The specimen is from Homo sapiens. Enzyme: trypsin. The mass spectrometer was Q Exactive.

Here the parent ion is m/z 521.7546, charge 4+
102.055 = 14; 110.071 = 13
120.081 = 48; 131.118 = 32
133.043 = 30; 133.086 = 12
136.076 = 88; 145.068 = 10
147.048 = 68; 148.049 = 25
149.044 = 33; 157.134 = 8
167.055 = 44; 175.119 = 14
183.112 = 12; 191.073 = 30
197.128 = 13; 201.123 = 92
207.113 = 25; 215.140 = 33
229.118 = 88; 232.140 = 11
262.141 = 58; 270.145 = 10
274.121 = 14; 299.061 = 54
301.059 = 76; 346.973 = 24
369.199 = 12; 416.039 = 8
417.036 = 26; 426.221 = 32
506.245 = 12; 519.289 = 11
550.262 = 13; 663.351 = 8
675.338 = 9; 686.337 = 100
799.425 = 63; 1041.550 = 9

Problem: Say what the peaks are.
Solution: y1+ +R at 175.12 | y2+ +G at 232.14 | y3+ +H at 369.20 | y4+ +G at 426.22 | y5++ +P at 262.14 | y6+ +Y at 686.34 | y7+ +I at 799.43 | y8+ +K(gg) at 1041.55 | b2+ +VE at 229.12 | y5-NH3+ at 506.25 | a2+ at 201.12 | int LC(cam) at 274.12 | int YK(gg)I at 519.29 | int SGYK(gg) at 550.26 | immonium E at 102.06 | immonium H at 110.07 | immonium F at 120.08 | immonium C(cam) at 133.04 | immonium Y at 136.08

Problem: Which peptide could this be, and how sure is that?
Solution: VELC(cam)SFSGYK(gg)IYPGHGR
Assignment confidence: very strong

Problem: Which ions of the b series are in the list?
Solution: b2.

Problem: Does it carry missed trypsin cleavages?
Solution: It has none.

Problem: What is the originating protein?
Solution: Large ribosomal subunit protein eL24 (RPL24, P83731), residues 3 to 19.

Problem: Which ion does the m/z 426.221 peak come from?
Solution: The peak at m/z 426.221 comes from y4+, that is, the last 4 residues (GHGR), charge 1+.